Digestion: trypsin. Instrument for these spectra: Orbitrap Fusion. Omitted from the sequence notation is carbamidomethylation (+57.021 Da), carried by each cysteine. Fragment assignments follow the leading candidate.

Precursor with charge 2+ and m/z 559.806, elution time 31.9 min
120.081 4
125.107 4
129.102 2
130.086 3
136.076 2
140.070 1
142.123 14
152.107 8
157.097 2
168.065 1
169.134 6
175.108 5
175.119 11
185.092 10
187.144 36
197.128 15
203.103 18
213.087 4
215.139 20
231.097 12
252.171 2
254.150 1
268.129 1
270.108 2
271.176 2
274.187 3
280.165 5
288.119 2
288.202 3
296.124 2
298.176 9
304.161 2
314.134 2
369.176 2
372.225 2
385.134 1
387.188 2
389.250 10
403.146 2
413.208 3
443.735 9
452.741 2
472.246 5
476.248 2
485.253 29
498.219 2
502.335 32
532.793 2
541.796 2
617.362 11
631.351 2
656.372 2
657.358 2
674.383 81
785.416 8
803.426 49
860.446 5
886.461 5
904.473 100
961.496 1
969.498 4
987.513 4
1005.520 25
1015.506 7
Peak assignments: y(1) at 175.119, y(2) at 288.202, y(3) at 389.250, y(4) at 502.335, y(5) at 617.362, y(6) at 674.383, y(7) at 803.426, y(8) at 904.473, y(8) 2+ at 452.741, y(9) at 1005.520, b(2) at 215.139, y(2)-NH3 at 271.176, y(3)-NH3 at 372.225, y(6)-H2O at 656.372, y(6)-NH3 at 657.358, y(7)-H2O at 785.416, y(8)-H2O at 886.461, y(8)-H2O 2+ at 443.735, y(9)-H2O at 987.513, b(2)-H2O at 197.128, b(3)-H2O at 298.176, a(2) at 187.144, int(TT-CO) at 175.108, int(TT-H2O) at 185.092, int(TT) at 203.103, int(TE-H2O) at 213.087, int(TE) at 231.097, int(TEG-H2O) at 270.108, int(TEG) at 288.119, int(GDLT) at 387.188, int(TEGD) at 403.146
Peptide: LTTEGDLTLR (0.99)
Molecular formula: C47H83N13O18; Bonds covered: 9 of 9; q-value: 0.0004; Neutral mass: 1117.597 Da